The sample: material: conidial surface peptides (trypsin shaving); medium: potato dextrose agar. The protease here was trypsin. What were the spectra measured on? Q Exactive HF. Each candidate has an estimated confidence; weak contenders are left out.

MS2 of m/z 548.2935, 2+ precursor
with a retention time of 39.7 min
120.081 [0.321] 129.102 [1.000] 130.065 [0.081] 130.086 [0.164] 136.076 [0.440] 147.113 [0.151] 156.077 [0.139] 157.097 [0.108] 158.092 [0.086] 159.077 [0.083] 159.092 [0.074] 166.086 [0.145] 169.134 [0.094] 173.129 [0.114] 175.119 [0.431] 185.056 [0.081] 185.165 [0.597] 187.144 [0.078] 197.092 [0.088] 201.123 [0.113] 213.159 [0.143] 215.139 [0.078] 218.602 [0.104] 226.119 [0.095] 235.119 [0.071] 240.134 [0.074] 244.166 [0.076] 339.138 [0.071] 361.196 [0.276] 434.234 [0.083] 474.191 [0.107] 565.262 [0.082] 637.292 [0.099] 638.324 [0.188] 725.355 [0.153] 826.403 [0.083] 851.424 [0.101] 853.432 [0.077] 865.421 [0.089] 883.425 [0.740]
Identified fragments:
- 175.12: y1
- 434.23: y4
- 638.32: y6
- 725.36: y7
- 826.40: y8
- 883.43: y9
- 213.16: b2
- 158.09: y1-NH3
- 865.42: y9-H2O
- 185.17: a2
- 129.10: internal VG-CO
- 157.10: internal VG
- 159.08: internal GT
- 120.08: F immonium
Ranking:
- LVGTSGFTSAR (99%)
Modifications: none | Precursor error: +0.4 ppm | Matched intensity: 57% | Bonds covered: 6 of 10 | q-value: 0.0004 | Precursor neutral mass: 1094.572 Da | Termini: one end was not made by the enzyme | Order not shown by the fragments: L1-V2, G6-F7, T8-A10